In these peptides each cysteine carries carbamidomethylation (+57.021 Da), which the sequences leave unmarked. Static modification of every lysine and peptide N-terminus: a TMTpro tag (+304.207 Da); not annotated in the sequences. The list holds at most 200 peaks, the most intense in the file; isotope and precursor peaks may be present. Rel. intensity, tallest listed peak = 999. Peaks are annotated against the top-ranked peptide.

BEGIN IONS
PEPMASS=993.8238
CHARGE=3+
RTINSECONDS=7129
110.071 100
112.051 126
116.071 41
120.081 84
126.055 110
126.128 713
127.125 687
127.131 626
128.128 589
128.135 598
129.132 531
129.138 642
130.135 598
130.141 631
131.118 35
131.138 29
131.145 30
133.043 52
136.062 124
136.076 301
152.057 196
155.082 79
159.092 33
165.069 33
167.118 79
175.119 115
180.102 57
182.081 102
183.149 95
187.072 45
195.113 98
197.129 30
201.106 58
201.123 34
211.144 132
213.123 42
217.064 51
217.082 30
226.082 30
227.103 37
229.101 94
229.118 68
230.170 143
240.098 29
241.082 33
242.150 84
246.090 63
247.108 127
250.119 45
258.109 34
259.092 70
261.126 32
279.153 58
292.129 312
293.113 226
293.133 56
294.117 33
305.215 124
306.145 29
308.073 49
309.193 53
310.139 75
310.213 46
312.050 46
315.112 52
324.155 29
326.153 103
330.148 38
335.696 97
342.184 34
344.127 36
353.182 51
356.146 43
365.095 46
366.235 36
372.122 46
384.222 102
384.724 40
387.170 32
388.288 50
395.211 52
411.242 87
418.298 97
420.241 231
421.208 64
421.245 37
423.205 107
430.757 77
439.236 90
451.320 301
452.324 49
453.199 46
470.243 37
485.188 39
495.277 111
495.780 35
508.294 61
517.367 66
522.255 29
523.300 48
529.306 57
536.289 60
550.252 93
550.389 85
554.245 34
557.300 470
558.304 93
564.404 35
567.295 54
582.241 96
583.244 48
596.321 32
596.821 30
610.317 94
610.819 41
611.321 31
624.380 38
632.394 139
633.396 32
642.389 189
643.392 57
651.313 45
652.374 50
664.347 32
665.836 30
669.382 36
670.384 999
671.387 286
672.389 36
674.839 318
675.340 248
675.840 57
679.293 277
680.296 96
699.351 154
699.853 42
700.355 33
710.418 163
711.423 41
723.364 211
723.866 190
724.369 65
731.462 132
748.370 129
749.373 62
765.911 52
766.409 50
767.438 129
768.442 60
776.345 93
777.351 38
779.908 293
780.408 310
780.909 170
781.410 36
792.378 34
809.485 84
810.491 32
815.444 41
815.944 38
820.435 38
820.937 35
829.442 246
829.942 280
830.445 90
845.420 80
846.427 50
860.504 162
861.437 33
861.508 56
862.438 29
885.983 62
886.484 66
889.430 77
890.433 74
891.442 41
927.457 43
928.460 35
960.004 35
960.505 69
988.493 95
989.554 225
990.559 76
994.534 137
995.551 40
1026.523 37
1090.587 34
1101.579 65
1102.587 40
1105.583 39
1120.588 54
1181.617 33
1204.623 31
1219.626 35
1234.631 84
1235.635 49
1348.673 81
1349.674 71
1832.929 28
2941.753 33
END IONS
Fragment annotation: y1+ +Y at 182.081; y2+ +Q at 310.139; y5+ +PMI at 651.313; y6+ +P at 748.370; y7+ +P at 845.420; b1+ +D at 420.241; b2+ +H at 557.300; b2++ at 279.153; b3+ +L at 670.384; b3++ at 335.696; b4+ +P at 767.438; b4++ at 384.222; b7+ +PPE at 1090.587; b8+ +E at 1219.626; b8++ at 610.317; b9+ +E at 1348.673; b9++ at 674.839; b10++ +P at 723.364; b11++ +L at 779.908; b12++ +V at 829.442; b13++ +L at 885.983; y2-H2O+ at 292.129; y2-NH3+ at 293.113; b3-H2O+ at 652.374; b9-H2O++ at 665.836; b12-H2O++ at 820.435; a2+ at 529.306; a3+ at 642.389; PPE-H2O internal at 306.145; PLV internal at 310.213; CGP internal at 315.112; PPE internal at 324.155; PPM internal at 326.153; PMI internal at 342.184; PEE internal at 356.146; M(ox)CG internal at 365.095; PPPE internal at 421.208; PPPM internal at 423.205; PPMI internal at 439.236; PPEE internal at 453.199; PMIQ internal at 470.243; PEEE internal at 485.188; PPPMI internal at 536.289; PPPEE internal at 550.252; PPMIQ internal at 567.295; PPEEE internal at 582.241; PPPMIQ internal at 664.347; PPPEEE internal at 679.293; imm H at 110.071; imm C(cam) at 133.043; imm Y at 136.076; cleaved tag at 305.215; reporter ion at 126.128; reporter ion at 127.125; reporter ion at 127.131; reporter ion at 128.128; reporter ion at 128.135; reporter ion at 129.132; reporter ion at 129.138; reporter ion at 130.135; reporter ion at 130.141; reporter ion at 131.138; reporter ion at 131.145; y2-H2O+ isotope at 293.133; y2-NH3+ isotope at 294.117; b4++ isotope at 384.724; b1+ isotope at 421.245; b2+ isotope at 558.304; PPEEE internal isotope at 583.244; b8++ isotope at 610.819; b8++ 2nd isotope at 611.321; a3+ isotope at 643.392; b3+ isotope at 671.387; b3+ 2nd isotope at 672.389; b9++ isotope at 675.340; b9++ 2nd isotope at 675.840; PPPEEE internal isotope at 680.296; b10++ isotope at 723.866; b10++ 2nd isotope at 724.369; y6+ isotope at 749.373; b4+ isotope at 768.442; b11++ isotope at 780.408; b11++ 2nd isotope at 780.909; b11++ 3rd isotope at 781.410; b12-H2O++ isotope at 820.937; b12++ isotope at 829.942; b12++ 2nd isotope at 830.445; y7+ isotope at 846.427; b13++ isotope at 886.484; b9+ isotope at 1349.674
Peptide: DHLPPPEEEPLVLM(ox)CGPPPMIQY
ID confidence: 90%
Close rivals: DHLPPPEEEPLVLMCGP(ox)PPMIQY (prob. 5%)
Localization is not certain.
Mods: oxidation on M14; Calculated mass: 2978.4553 Da; Matched intensity: 67%; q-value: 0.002; Observed mass: 2978.450 Da; Specificity: one end was not made by the enzyme

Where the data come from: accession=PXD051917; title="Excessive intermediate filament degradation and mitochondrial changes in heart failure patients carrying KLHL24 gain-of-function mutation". The sample analysed here came from Homo sapiens. Digestion enzyme: trypsin. Mass spectrometer: Orbitrap Exploris 480. Fragmentation method: HCD.